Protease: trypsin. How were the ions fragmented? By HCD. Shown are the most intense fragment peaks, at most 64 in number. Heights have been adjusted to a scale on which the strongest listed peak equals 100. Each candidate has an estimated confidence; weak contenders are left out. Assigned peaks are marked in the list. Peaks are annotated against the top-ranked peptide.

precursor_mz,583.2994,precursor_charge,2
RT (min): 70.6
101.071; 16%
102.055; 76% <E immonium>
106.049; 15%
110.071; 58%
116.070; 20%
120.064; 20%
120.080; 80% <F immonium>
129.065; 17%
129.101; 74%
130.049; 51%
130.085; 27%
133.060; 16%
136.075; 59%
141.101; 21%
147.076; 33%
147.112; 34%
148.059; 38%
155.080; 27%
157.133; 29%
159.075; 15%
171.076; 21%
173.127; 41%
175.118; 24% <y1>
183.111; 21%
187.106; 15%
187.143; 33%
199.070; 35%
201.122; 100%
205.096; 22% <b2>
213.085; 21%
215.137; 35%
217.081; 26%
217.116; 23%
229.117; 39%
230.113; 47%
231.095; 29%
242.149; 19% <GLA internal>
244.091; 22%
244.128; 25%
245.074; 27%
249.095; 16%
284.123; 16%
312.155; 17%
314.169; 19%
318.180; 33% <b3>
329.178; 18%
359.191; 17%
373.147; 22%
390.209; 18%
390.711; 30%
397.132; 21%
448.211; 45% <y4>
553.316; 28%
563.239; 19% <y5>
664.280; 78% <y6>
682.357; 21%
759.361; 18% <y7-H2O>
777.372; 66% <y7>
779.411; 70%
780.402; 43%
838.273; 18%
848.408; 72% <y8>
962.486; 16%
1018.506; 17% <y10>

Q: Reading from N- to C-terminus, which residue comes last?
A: R = arginine.

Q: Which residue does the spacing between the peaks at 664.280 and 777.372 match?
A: gap=113.092; residue=leucine or isoleucine (L/I); residue mass=113.084

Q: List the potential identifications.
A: FGLAITDESGR [good]

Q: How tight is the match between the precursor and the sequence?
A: theoretical_mz=583.2960; error=+5.8 ppm.